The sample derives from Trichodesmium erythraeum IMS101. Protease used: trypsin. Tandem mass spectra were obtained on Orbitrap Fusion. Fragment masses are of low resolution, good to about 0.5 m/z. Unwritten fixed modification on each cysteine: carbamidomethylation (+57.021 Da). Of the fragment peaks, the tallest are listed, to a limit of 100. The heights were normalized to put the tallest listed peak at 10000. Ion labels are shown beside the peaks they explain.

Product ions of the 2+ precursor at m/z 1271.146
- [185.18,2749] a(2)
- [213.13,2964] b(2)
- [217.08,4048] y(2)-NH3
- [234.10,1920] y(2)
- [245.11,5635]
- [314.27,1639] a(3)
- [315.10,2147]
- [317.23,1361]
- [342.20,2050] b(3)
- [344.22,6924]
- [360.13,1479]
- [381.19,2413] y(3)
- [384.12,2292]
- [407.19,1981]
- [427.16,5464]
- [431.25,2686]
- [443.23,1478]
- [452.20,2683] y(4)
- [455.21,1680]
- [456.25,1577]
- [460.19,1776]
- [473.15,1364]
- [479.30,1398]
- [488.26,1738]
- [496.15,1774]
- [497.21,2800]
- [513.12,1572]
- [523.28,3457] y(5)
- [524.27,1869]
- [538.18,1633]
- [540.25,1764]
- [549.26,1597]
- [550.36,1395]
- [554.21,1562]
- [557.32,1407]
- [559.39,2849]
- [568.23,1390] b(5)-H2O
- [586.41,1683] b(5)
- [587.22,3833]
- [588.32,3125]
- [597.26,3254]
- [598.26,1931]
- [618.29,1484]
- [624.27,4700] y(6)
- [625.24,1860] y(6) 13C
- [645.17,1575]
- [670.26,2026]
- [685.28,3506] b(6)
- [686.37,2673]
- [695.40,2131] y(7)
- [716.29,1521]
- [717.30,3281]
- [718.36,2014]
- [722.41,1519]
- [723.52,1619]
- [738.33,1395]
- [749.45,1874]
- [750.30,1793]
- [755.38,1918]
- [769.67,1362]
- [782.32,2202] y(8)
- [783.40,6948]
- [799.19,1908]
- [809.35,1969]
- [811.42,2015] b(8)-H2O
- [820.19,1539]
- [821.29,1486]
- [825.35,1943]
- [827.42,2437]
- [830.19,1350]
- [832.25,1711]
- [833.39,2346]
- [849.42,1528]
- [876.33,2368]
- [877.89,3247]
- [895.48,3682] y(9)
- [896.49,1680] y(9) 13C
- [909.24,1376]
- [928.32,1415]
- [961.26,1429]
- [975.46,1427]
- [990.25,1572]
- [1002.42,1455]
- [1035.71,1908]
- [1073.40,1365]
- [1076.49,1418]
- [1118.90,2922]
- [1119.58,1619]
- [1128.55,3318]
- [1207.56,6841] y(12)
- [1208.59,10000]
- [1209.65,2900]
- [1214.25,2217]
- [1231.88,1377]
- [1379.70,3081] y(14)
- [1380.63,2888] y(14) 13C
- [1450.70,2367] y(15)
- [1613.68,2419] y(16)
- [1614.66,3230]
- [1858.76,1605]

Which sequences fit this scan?
  LVEPFVSGVYAGDPSQLSATAAFSK	99%

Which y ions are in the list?
y2, y3, y4, y5, y6, y7, y8, y9, y12, y14, y15 and y16.

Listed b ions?
b2, b3, b5 and b6.

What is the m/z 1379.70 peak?
The ion at m/z 1379.70 is y(14), corresponding to the last 14 residues (GDPSQLSATAAFSK), charge 1+.